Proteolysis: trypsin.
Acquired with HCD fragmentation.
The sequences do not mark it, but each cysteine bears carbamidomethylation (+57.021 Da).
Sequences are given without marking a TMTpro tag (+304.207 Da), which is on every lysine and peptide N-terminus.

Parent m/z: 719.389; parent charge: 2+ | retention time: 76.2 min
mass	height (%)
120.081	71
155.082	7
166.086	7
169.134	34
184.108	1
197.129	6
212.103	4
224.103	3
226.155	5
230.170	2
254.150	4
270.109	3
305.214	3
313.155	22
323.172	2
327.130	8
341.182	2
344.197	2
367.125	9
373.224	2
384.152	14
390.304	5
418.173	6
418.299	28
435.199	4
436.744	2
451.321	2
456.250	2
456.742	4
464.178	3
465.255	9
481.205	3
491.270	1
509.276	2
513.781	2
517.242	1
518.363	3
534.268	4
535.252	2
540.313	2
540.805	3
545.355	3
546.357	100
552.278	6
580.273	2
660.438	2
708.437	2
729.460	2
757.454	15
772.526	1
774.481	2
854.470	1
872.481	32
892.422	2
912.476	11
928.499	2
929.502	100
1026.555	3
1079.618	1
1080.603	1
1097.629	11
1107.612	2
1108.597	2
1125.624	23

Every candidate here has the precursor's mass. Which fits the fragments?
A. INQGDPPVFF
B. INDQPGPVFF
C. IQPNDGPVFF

IQPNDGPVFF, choice C. Matched b and y ions per candidate: 7 for A, 8 for B and 11 for C.

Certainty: 99%
Peaks accounted for: 120.08 is immonium F, 155.08 is GP internal, 166.09 is y1, 169.13 is PV-CO internal, 184.11 is PN-CO internal, 197.13 is PV internal, 212.10 is PN internal, 254.15 is GPV internal, 270.11 is DGP internal, 305.21 is tag ion, 313.16 is y2, 327.13 is PND internal, 344.20 is PVF internal, 384.15 is PNDG internal, 390.30 is a1, 418.30 is b1, 481.21 is PNDGP internal, 509.28 is y4, 518.36 is a2, 546.36 is b2, 580.27 is PNDGPV internal, 729.46 is a4, 757.45 is b4, 854.47 is b5-H2O, 872.48 is b5, 892.42 is y8, 912.48 is b6-NH3, 929.50 is b6, 1026.56 is b7, 1097.63 is a8, 1107.61 is b8-H2O, 1108.60 is b8-NH3, 1125.62 is b8